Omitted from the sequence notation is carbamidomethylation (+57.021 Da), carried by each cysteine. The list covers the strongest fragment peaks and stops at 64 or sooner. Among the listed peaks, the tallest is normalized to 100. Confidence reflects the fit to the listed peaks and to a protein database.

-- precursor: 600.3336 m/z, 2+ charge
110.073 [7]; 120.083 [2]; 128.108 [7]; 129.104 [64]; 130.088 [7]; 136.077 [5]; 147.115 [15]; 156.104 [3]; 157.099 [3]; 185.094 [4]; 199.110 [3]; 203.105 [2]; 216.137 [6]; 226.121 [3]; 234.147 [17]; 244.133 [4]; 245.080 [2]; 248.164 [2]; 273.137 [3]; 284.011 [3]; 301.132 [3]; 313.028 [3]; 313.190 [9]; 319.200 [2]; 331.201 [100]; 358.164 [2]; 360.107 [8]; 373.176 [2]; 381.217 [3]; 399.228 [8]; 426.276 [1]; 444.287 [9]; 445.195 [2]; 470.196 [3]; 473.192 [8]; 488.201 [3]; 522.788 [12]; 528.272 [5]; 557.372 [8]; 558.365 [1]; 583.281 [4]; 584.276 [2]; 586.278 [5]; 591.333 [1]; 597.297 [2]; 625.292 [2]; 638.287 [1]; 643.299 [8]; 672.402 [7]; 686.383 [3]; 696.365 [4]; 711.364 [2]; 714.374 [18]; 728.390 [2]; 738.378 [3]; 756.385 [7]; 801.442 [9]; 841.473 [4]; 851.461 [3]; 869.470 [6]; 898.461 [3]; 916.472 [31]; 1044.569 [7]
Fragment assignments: 331.201 [y3], 129.104 [y1-H2O], 916.472 [y8], 234.147 [y2], 147.115 [y1], 522.788 [y9++], 313.190 [y3-H2O], 444.287 [y4], 801.442 [y7], 473.192 [int(DEDL)], 399.228 [b3], 643.299 [b5], 557.372 [y5], 360.107 [int(DED)], 756.385 [b6], 1044.569 [y9], 128.108 [a1], 672.402 [y6], 130.088 [y1-NH3], 869.470 [b7], 216.137 [y2-H2O], 528.272 [b4], 185.094 [int(PS)], 244.133 [int(KD)], 841.473 [a7], 488.201 [int(KDED)], 898.461 [y8-H2O], 157.099 [int(PS-CO)], 738.378 [b6-H2O], 381.217 [b3-H2O], 851.461 [b7-H2O], 156.104 [b1], 358.164 [int(EDL)], 625.292 [b5-H2O], 245.080 [int(DE)], 728.390 [a6], 373.176 [int(KDE)], 591.333 [precursor-H2O++], 426.276 [y4-H2O]
Putative IDs:
#1 (ac)-LKDEDLLPSK (99%)
Explained intensity: 83%; Bonds covered: 9 of 9; Protein: Leucine carboxyl methyltransferase 1 (LCMT1, Q9UIC8); Position in protein: 108-117; Protein's organism: Homo sapiens

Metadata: Species of origin: Homo sapiens. Proteolysis was carried out with trypsin. MS2 fragmentation method: HCD.